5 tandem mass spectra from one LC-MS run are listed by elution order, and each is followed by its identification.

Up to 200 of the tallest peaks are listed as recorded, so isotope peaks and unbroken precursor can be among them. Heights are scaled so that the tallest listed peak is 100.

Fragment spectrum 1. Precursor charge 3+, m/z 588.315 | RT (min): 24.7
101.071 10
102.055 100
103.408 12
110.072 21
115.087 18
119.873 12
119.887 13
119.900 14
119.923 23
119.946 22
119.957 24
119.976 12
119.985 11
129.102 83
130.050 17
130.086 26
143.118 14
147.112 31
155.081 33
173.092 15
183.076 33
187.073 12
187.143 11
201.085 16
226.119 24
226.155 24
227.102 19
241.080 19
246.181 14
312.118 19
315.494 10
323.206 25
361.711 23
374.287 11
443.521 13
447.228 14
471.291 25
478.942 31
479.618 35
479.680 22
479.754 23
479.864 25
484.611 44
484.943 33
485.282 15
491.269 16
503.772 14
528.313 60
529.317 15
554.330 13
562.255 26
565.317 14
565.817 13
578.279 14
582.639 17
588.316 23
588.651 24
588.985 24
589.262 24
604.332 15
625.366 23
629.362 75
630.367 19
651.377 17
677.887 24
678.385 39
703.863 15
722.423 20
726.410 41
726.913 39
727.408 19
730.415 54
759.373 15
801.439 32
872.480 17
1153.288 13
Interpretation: [Gln->pyro-Glu]-QAEPPKKEAATTGPQVK
Posterior probability: 99%
Backbone bonds with an ion: 12 of 16
Ions assigned: 101.07 immonium Q, 102.06 immonium E, 129.10 y(1)-H2O, 130.09 y(1)-NH3, 147.11 y(1), 155.08 a(2), 183.08 b(2), 246.18 y(2), 312.12 b(3), 323.21 internal-PPK, 471.29 y(4), 484.61 y(14)+++, 484.94 y(14)+++ isotope, 485.28 y(14)+++ 2nd isotope, 528.31 y(5), 529.32 y(5) isotope, 554.33 internal-PKKEA, 565.32 y(11)++, 565.82 y(11)++ isotope, 582.64 precursor-NH3+++, 588.32 precursor+++, 588.65 precursor+++ isotope, 588.99 precursor+++ 2nd isotope, 625.37 internal-PKKEAA, 629.36 y(6), 630.37 y(6) isotope, 651.38 internal-PPKKEA, 677.89 y(13)++, 678.39 y(13)++ isotope, 726.41 y(14)++, 726.91 y(14)++ isotope, 730.42 y(7), 759.37 b(15)++, 801.44 y(8), 872.48 y(9)

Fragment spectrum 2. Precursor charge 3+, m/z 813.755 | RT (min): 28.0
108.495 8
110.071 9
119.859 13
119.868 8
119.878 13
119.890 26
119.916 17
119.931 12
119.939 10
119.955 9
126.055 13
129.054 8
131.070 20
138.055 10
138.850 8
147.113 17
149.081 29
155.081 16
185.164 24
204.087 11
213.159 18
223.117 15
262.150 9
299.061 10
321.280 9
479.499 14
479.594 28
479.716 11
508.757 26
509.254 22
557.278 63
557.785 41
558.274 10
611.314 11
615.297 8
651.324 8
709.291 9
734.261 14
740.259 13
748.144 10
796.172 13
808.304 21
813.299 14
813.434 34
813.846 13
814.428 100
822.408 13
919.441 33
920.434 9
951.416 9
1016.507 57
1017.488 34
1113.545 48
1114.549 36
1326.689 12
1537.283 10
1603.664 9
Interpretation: VLGQSSSKPAAAATGPPPGNTSSTQK
Posterior probability: 90%
Backbone bonds with an ion: 7 of 25
Ions assigned: 147.11 y(1), 185.16 a(2), 213.16 b(2), 508.76 y(10)++, 509.25 y(10)++ isotope, 557.28 y(11)++, 557.79 y(11)++ isotope, 651.32 y(6), 822.41 y(8), 919.44 y(9), 1016.51 y(10), 1113.55 y(11), 1114.55 y(11) isotope, 1326.69 b(15)

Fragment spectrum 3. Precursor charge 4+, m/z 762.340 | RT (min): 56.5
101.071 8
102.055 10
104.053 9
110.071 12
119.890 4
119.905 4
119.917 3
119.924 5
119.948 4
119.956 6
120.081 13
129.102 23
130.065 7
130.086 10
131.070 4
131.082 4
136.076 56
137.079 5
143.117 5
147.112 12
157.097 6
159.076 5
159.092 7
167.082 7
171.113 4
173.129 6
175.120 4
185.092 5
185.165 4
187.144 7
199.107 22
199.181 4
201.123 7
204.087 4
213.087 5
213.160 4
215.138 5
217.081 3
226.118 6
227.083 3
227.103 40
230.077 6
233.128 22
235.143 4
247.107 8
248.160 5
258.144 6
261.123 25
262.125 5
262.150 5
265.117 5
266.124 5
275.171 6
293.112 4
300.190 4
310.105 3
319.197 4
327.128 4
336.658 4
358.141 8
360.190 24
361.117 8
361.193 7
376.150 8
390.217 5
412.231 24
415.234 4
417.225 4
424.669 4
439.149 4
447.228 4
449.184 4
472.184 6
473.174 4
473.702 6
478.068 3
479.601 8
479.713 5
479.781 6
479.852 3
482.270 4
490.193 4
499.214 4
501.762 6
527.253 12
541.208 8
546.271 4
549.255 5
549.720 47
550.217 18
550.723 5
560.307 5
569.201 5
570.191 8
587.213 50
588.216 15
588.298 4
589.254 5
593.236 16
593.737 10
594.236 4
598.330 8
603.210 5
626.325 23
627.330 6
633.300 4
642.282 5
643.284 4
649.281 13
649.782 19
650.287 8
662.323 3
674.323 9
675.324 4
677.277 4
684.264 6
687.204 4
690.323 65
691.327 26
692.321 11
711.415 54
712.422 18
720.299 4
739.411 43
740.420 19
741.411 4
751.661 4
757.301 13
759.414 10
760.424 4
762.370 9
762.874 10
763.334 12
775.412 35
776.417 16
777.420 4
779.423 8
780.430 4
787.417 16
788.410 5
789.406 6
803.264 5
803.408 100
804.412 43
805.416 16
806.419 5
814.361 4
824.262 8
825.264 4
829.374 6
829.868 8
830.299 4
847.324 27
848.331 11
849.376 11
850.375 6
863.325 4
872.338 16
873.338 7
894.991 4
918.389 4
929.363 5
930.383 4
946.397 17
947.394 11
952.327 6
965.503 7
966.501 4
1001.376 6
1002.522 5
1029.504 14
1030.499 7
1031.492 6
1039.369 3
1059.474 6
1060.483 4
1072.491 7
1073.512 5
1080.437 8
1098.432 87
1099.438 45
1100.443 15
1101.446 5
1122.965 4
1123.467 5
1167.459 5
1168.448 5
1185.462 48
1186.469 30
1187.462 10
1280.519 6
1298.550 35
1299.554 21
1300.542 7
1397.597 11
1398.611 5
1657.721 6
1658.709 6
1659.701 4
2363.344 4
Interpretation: RM[Oxidation]LESGLPEMNDPYVLSPEDDDDHQK
Posterior probability: 99%
Backbone bonds with an ion: 18 of 25
Ions assigned: 101.07 immonium Q, 102.06 immonium E, 104.05 immonium M, 110.07 immonium H, 129.10 y(1)-H2O, 130.09 y(1)-NH3, 136.08 immonium Y, 137.08 immonium Y isotope, 143.12 internal-GL-CO, 147.11 y(1), 157.10 internal-SP-CO, 167.08 internal-SP-H2O, 171.11 internal-GL, 173.13 internal-LS-CO, 185.09 internal-SP, 185.17 internal-VL-CO, 199.11 internal-PE-CO, 201.12 internal-LS, 213.09 internal-DP, 213.16 internal-VL, 217.08 internal-ES, 227.10 internal-PE, 230.08 internal-ND, 233.13 internal-PY-CO, 258.14 y(2)-NH3, 261.12 internal-PY, 262.13 internal-PY isotope, 266.12 internal-HQ, 275.17 y(2), 300.19 internal-VLS, 327.13 internal-NDP, 336.66 b(6)-H2O++, 358.14 internal-PEM, 360.19 internal-PYV, 361.12 internal-MND, 361.19 internal-PYV isotope, 376.15 internal-DPY, 412.23 y(3), 417.23 b(3), 472.18 internal-PEMN, 482.27 b(4)-CH4SO, 490.19 internal-NDPY, 527.25 y(4), 541.21 y(9)-NH3++, 546.27 b(4), 549.72 y(9)++, 550.22 y(9)++ isotope, 550.72 y(9)++ 2nd isotope, 560.31 internal-PYVLS, 587.21 internal-PEMND, 588.22 internal-PEMND isotope, 593.24 y(10)++, 593.74 y(10)++ isotope, 594.24 y(10)++ 2nd isotope, 626.33 b(6)-CH4SO, 627.33 b(6)-CH4SO isotope, 633.30 b(5), 642.28 y(5), 643.28 y(5) isotope, 649.78 y(11)++, 650.29 y(11)++ isotope, 662.32 a(6), 684.26 internal-PEMNDP, 690.32 b(6), 691.33 b(6) isotope, 739.41 b(7)-CH4SO, 740.42 b(7)-CH4SO isotope, 757.30 y(6), 775.41 a(7), 776.42 a(7) isotope, 777.42 a(7) 2nd isotope, 803.41 b(7), 804.41 b(7) isotope, 805.42 b(7) 2nd isotope, 806.42 b(7) 3rd isotope, 829.37 y(14)++, 872.34 y(7), 873.34 y(7) isotope, 965.50 b(9)-CH4SO, 966.50 b(9)-CH4SO isotope, 1001.38 y(8), 1029.50 b(9), 1030.50 b(9) isotope, 1098.43 y(9), 1099.44 y(9) isotope, 1100.44 y(9) 2nd isotope, 1101.45 y(9) 3rd isotope, 1167.46 y(10)-H2O, 1168.45 y(10)-NH3, 1185.46 y(10), 1186.47 y(10) isotope, 1187.46 y(10) 2nd isotope, 1298.55 y(11), 1299.55 y(11) isotope, 1657.72 y(14)

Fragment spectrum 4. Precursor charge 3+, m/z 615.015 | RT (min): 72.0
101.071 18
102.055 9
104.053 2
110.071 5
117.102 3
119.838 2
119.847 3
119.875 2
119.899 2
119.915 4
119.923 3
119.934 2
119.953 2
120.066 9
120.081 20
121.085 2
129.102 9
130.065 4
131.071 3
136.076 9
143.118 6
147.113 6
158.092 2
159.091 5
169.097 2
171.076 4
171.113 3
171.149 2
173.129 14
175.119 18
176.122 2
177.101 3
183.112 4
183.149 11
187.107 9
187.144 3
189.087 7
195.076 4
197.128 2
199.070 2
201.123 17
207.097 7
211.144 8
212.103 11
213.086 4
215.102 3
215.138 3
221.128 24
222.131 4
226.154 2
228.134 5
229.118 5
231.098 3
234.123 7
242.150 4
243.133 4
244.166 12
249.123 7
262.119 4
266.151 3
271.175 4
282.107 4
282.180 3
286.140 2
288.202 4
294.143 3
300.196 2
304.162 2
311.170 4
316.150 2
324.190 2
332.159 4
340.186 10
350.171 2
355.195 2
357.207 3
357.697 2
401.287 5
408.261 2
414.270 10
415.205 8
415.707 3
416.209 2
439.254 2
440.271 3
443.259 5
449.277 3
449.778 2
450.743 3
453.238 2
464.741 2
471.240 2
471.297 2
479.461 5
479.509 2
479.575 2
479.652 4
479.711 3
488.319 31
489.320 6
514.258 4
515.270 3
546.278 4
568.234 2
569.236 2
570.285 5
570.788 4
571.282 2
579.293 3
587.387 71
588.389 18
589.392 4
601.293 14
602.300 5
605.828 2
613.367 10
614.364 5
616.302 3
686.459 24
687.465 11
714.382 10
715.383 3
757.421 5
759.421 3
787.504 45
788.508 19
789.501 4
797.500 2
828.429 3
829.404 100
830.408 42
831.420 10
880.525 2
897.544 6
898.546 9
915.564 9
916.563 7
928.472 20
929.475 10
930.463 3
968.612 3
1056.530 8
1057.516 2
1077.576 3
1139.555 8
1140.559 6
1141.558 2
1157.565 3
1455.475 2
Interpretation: VREESLDVQTVVSLLR
Posterior probability: 99%
Backbone bonds with an ion: 12 of 15
Ions assigned: 101.07 immonium Q, 102.06 immonium E, 120.08 b(2)-NH3++, 158.09 y(1)-NH3, 169.10 internal-VS-H2O, 173.13 internal-SL-CO, 175.12 y(1), 176.12 y(1) isotope, 183.11 internal-SL-H2O, 187.11 internal-VS, 201.12 internal-SL, 215.10 internal-DV, 228.13 internal-VQ, 229.12 internal-LD, 249.12 b(4)-NH3++, 271.18 y(2)-NH3, 288.20 y(2), 316.15 internal-SLD, 401.29 y(3), 415.21 b(7)++, 415.71 b(7)++ isotope, 416.21 b(7)++ 2nd isotope, 449.28 y(8)-H2O++, 449.78 y(8)-H2O++ isotope, 464.74 b(8)++, 471.30 y(4)-NH3, 488.32 y(4), 489.32 y(4) isotope, 514.26 b(4), 570.29 b(10)-H2O++, 570.79 b(10)-H2O++ isotope, 579.29 b(10)++, 587.39 y(5), 588.39 y(5) isotope, 589.39 y(5) 2nd isotope, 601.29 b(5), 602.30 b(5) isotope, 613.37 y(11)-NH3++, 686.46 y(6), 687.47 y(6) isotope, 714.38 b(6), 715.38 b(6) isotope, 787.50 y(7), 788.51 y(7) isotope, 829.40 b(7), 830.41 b(7) isotope, 897.54 y(8)-H2O, 915.56 y(8), 916.56 y(8) isotope, 928.47 b(8), 929.48 b(8) isotope, 1056.53 b(9)

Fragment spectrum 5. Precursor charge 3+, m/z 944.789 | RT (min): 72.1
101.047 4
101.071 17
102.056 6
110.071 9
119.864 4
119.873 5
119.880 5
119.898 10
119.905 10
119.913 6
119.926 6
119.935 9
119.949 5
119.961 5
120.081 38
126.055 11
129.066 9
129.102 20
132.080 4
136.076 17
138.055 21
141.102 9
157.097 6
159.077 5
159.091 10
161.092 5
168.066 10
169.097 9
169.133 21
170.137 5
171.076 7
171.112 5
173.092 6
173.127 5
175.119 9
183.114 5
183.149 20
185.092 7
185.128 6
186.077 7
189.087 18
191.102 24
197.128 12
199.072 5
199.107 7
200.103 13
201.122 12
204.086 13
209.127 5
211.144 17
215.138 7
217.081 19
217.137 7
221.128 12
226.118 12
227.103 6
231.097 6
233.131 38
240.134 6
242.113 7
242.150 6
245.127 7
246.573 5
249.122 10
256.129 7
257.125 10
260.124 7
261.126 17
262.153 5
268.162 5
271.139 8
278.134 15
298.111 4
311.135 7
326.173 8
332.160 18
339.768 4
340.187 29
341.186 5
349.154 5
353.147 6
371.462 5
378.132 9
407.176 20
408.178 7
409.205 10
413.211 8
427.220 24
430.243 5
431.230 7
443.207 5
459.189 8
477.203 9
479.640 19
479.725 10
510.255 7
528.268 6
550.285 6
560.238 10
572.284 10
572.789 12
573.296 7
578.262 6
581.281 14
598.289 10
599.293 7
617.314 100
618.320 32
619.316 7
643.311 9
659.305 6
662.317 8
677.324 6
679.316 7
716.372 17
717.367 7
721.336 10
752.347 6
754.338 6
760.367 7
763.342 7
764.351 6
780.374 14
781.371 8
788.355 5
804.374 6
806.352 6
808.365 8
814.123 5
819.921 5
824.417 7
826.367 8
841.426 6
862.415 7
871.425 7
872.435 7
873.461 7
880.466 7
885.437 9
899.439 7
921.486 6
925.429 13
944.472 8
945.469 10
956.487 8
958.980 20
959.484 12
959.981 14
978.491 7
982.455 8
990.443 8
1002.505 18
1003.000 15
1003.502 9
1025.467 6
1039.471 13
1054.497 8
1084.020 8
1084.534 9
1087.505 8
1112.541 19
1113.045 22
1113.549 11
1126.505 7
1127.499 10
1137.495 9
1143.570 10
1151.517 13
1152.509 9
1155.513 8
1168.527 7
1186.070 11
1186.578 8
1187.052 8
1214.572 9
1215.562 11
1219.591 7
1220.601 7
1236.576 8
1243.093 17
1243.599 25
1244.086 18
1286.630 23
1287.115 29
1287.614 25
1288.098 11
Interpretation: M[Oxidation]LSGGFGYSPFLSITDGNMPGTRPASR
Posterior probability: 90%
Backbone bonds with an ion: 13 of 26
Ions assigned: 120.08 immonium F, 136.08 immonium Y, 175.12 y(1), 197.13 b(2)-CH4SO, 233.13 a(2), 245.13 y(2)-NH3, 256.13 internal-PGT, 261.13 b(2), 262.15 y(2), 332.16 internal-SPF, 413.21 y(4)-NH3, 430.24 y(4), 572.28 y(11)++, 572.79 y(11)++ isotope, 573.30 y(11)++ 2nd isotope, 780.37 y(15)++, 824.42 y(8)-NH3, 958.98 y(18)++, 959.48 y(18)++ isotope, 959.98 y(18)++ 2nd isotope, 1002.51 y(19)++, 1003.00 y(19)++ isotope, 1003.50 y(19)++ 2nd isotope, 1084.02 y(20)++, 1112.54 y(21)++, 1113.05 y(21)++ isotope, 1113.55 y(21)++ 2nd isotope, 1143.57 y(11), 1186.07 y(22)++, 1186.58 y(22)++ isotope, 1214.57 y(23)++, 1243.09 y(24)++, 1243.60 y(24)++ isotope, 1286.63 y(25)++

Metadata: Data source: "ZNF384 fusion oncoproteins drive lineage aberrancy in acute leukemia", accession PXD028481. The sample comes from Homo sapiens. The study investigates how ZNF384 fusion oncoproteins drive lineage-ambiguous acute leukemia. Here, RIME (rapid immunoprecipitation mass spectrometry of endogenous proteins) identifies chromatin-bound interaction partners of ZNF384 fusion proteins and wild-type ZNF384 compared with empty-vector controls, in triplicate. Proteins were subjected to digestion with trypsin. Spectra from Q Exactive, fragmentation method HCD.